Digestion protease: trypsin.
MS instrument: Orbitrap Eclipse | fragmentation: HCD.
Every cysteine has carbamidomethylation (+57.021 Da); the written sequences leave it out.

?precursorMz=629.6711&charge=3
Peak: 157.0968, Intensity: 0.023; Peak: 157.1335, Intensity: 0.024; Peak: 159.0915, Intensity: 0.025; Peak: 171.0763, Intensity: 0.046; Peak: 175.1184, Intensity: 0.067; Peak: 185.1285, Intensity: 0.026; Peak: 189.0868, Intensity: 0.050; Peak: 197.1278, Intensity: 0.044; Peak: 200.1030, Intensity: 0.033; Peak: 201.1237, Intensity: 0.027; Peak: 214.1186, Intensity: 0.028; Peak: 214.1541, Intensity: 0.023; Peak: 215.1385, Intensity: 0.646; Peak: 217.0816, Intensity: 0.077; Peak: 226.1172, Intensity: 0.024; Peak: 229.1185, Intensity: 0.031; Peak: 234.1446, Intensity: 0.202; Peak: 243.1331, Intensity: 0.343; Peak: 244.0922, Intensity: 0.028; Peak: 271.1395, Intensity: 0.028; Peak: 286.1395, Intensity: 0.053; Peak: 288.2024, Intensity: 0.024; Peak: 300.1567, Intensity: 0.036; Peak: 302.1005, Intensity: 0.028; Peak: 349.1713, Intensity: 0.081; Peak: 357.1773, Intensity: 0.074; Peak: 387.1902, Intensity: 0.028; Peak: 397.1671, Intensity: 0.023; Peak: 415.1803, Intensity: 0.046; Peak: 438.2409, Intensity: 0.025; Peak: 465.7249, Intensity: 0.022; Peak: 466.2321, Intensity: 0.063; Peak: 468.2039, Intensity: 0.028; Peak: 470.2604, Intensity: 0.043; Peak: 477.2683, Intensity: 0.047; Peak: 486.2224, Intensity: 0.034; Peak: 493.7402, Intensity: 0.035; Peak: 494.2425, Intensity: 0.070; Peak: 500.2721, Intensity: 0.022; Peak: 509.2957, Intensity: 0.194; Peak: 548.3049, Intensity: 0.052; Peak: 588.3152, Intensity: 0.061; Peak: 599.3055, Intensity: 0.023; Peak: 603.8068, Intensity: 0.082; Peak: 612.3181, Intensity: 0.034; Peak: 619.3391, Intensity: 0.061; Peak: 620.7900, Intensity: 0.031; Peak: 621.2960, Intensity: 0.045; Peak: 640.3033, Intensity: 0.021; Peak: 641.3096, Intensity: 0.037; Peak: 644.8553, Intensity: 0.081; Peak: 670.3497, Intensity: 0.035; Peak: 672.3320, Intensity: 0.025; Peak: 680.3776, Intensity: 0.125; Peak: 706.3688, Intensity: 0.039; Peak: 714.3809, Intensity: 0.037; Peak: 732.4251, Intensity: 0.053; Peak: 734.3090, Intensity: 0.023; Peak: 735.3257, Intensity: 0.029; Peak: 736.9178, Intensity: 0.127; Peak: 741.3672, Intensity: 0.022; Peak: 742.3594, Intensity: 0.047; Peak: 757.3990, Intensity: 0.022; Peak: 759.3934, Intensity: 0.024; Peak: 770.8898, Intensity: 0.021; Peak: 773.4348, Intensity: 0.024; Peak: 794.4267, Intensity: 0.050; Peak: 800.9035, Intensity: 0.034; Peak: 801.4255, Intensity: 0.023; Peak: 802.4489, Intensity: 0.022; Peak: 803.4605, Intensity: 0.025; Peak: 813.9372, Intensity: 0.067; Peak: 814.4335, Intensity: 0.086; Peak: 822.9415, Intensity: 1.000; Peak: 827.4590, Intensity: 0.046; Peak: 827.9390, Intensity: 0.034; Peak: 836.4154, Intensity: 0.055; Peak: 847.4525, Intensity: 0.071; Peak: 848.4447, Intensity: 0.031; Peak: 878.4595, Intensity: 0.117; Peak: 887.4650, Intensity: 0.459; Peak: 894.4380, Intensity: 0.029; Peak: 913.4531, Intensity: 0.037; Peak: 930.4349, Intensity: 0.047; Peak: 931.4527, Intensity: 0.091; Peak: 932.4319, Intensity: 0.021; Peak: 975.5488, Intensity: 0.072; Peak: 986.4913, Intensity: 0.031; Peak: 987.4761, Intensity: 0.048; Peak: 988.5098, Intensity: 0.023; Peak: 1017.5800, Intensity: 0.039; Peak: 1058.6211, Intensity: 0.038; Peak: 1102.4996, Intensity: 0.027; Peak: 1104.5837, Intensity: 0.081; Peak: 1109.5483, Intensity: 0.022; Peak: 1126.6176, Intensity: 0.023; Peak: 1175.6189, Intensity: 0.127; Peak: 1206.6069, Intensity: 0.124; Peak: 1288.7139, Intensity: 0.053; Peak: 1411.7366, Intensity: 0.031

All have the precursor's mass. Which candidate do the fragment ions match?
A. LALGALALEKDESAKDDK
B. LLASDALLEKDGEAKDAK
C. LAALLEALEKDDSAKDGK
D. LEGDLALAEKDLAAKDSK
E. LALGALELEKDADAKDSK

Candidate D, LEGDLALAEKDLAAKDSK. b and y ions matched in the spectrum: 3 for A, 2 for B, 2 for C, 23 for D and 7 for E.

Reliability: 99%
Peak assignments: 157.1335: LA-CO internal | 185.1285: LA internal | 201.1237: DL-CO internal | 215.1385: a2 | 229.1185: DL internal | 234.1446: y2 | 243.1331: b2 | 286.1395: GDL internal | 300.1567: b3 | 302.1005: EGD internal | 349.1713: y3 | 357.1773: GDLA internal | 387.1902: a4 | 397.1671: b4-H2O | 415.1803: b4 | 477.2683: y4 | 548.3049: y5 | 588.3152: y11^2 | 599.3055: b6 | 619.3391: y6 | 644.8553: y12^2 | 670.3497: b13^2 | 680.3776: y13^2 | 732.4251: y7 | 736.9178: y14^2 | 794.4267: y15^2 | 813.9372: y16-H2O^2 | 814.4335: y16-NH3^2 | 822.9415: y16^2 | 847.4525: y8 | 878.4595: y17-H2O^2 | 887.4650: y17^2 | 975.5488: y9 | 1104.5837: y10 | 1175.6189: y11 | 1288.7139: y12